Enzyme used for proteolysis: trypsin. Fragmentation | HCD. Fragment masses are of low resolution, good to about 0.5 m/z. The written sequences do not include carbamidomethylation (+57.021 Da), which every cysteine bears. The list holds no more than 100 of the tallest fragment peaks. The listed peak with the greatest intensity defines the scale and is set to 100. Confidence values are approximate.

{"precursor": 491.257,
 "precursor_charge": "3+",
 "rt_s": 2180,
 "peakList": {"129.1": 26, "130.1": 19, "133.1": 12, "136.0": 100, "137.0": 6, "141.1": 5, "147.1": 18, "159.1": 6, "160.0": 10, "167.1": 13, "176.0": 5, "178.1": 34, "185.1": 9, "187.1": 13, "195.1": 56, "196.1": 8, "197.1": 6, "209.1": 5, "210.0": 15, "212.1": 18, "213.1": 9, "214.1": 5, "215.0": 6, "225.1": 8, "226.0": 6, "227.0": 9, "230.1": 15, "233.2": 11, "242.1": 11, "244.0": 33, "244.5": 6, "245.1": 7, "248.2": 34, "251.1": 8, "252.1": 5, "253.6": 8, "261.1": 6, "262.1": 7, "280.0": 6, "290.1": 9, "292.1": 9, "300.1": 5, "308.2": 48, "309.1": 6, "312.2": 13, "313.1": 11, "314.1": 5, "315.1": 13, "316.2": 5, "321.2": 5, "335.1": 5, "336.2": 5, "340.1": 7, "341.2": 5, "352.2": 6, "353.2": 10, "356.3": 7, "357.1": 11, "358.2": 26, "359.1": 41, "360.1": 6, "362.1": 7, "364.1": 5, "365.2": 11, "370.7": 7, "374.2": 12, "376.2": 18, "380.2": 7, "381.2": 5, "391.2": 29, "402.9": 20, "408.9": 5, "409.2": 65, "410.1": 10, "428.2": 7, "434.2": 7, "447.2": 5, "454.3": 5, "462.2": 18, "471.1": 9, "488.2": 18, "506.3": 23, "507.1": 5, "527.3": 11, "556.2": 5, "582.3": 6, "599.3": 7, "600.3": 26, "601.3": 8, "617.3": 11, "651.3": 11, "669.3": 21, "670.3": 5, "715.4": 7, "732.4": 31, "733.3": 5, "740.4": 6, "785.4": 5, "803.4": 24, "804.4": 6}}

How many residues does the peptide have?
It contains 13 residues.

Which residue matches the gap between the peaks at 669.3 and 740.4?
The gap equals 71.1 and corresponds to alanine (A), which has a residue mass of 71.0.

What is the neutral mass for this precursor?
1470.749 Da; that is (m/z − 1.00728) times 3.

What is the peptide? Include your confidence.
1) GHLTPYADQLQTK (prob. 0.99)

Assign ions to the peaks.
y1-H2O 129.1 | imm Y 136.0 | y1 147.1 | a2 167.1 | b2 195.1 | y2-H2O 230.1 | y2 248.2 | b3-H2O 290.1 | b3 308.2 | b7^2 370.7 | y3 376.2 | b4-H2O 391.2 | b4 409.2 | b4 iso1 410.1 | b8^2 428.2 | b5-H2O 488.2 | b5 506.3 | b5 iso1 507.1 | y5-NH3 600.3 | y5-NH3 iso1 601.3 | y5 617.3 | b6-H2O 651.3 | b6 669.3 | b6 iso1 670.3 | y6 732.4 | y6 iso1 733.3 | b7 740.4 | y7 803.4 | y7 iso1 804.4

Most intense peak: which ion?
Identity of m/z 136.0: imm Y - the immonium ion of tyrosine.

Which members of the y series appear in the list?
y1, y2, y3, y5, y6 and y7.

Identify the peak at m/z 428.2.
m/z 428.2 corresponds to b8^2, i.e. the first 8 residues (GHLTPYAD), charge 2+.

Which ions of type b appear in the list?
b2, b3, b4, b5, b6, b7 and b8.